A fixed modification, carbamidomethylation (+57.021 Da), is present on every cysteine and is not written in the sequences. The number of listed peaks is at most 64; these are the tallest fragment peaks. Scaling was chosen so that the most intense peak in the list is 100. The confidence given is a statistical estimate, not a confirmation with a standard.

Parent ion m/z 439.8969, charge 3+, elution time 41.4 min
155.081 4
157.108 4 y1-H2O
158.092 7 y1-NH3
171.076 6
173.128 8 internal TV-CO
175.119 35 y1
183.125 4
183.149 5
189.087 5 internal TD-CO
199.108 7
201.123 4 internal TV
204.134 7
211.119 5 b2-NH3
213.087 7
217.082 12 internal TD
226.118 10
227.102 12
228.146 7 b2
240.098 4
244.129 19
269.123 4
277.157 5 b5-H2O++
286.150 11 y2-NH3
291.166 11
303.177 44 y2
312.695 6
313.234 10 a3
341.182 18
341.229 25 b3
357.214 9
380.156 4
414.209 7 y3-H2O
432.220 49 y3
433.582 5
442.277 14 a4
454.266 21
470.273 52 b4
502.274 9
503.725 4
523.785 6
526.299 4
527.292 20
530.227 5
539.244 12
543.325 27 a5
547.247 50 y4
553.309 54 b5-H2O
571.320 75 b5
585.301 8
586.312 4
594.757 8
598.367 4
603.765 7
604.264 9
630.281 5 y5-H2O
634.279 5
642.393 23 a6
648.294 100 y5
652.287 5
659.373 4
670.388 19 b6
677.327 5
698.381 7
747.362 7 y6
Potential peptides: {"RALETVTDEQR": "99%"}
Mods: none | Formula: C53H92N18O21 | Theoretical neutral mass: 1316.6684 Da | Matched intensity: 69% | Bond coverage: 9 of 10 | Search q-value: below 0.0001 | From protein: Protein GrpE (grpE, Q5LWF4) | Residues: 91-101 | Precursor neutral mass: 1316.669 Da | Stretches of unproven order: R1-A2

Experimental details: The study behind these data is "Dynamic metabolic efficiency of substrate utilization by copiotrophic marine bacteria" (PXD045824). Species in the dataset: Alteromonas macleodii and Ruegeria pomeroyi DSS-3. Enzyme used for proteolysis: trypsin. Which instrument? Orbitrap Fusion.